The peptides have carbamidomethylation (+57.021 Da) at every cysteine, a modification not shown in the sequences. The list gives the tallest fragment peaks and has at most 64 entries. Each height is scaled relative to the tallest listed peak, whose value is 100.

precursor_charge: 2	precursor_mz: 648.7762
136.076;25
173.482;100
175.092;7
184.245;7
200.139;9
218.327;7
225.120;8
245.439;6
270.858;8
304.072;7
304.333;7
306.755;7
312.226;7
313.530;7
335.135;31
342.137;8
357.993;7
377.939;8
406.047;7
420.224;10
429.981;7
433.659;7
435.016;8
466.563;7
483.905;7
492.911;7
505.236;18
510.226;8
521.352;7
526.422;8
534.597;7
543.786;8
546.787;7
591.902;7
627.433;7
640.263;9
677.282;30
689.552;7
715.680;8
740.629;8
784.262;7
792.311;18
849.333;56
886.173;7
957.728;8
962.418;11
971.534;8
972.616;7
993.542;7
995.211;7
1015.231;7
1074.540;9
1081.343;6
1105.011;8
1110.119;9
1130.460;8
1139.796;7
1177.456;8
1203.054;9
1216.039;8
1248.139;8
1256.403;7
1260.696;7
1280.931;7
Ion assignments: 849.33 [y8]; 962.42 [y9]; 335.14 [b3]; 505.24 [b5]; 677.28 [b7]; 792.31 [b8]; 640.26 [p-NH3++]; 136.08 [imm(Y)]
Possible sequences: {"YGNLGDGDSQDR": 0.90}
Monoisotopic mass: 1295.5378 Da
Mass error: +0.0 ppm
Source protein: UV-B photoreceptor (CHLRE_05g230600v5, A0A141CN32)
Location: 197-208
Species: Chlamydomonas reinhardtii
Measured neutral mass: 1295.538 Da
Order not fixed by the main ion series: Y1-N3, D6-G7, S9-R12

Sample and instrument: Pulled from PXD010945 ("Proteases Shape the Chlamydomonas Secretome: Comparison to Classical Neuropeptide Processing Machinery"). The analysed material came from Chlamydomonas reinhardtii. Sample details: material: soluble secretome of mating gametes; extract: SDS-PAGE gel slice, tryptic digest. Peptides were generated by digestion with trypsin. Fragmentation by HCD; spectra measured on Orbitrap Fusion.